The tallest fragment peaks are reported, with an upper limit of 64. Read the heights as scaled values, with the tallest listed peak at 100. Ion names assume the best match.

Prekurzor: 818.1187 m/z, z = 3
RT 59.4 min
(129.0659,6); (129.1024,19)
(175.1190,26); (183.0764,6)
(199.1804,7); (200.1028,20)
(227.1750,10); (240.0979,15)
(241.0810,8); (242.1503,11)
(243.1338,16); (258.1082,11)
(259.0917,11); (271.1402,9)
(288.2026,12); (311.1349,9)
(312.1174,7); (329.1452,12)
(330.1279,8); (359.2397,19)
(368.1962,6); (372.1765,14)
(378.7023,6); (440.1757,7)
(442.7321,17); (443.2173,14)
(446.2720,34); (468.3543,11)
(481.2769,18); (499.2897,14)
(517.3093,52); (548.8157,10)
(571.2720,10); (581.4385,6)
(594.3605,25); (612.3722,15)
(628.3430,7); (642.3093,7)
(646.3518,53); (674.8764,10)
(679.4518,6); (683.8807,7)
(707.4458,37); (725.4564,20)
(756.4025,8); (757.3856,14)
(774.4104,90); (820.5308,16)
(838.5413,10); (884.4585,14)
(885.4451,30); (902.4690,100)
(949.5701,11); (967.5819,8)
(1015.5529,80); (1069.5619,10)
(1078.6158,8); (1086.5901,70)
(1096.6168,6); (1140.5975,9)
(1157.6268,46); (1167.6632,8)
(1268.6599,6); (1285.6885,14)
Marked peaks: y1 175.1190, int LL-CO 199.1804, int AQ 200.1028, int LL 227.1750, b2-H2O 240.0979, b2-NH3 241.0810, int LQ 242.1503, int LE 243.1338, b2 258.1082, int EE 259.0917, int AQA 271.1402, y2 288.2026, int EAQ-H2O 311.1349, int EEA-H2O 312.1174, int EAQ 329.1452, int EEA 330.1279, y3 359.2397, b3-H2O 368.1962, int LEE 372.1765, y7-H2O++ 378.7023, y8-H2O++ 442.7321, y4 446.2720, int KLLI 468.3543, b4-H2O 481.2769, b4 499.2897, y5 517.3093, b9++ 548.8157, b5-H2O 594.3605, b5 612.3722, y6-H2O 628.3430, y6 646.3518, b12-H2O++ 674.8764, b12++ 683.8807, b6-H2O 707.4458, b6 725.4564, y7-H2O 756.4025, y7-NH3 757.3856, y7 774.4104, b7-H2O 820.5308, b7 838.5413, y8-H2O 884.4585, y8-NH3 885.4451, y8 902.4690, b8-H2O 949.5701, b8 967.5819, y9 1015.5529, y10-NH3 1069.5619, b9-H2O 1078.6158, y10 1086.5901, b9 1096.6168, y11-NH3 1140.5975, y11 1157.6268, b10 1167.6632, y12-NH3 1268.6599, y12 1285.6885
Putative IDs:
- EQKLLILEEAQAALQQEASALR (confidence 99%)
Modified residues: none
Calculated monoisotopic mass: 2451.3333 Da
Precursor mass error: +0.4 ppm
Explained intensity: 93%
Observed mass: 2451.334 Da

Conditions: Sample conditions: run type: standard. Fragmentation method: HCD. Origin: chemical peptide synthesis.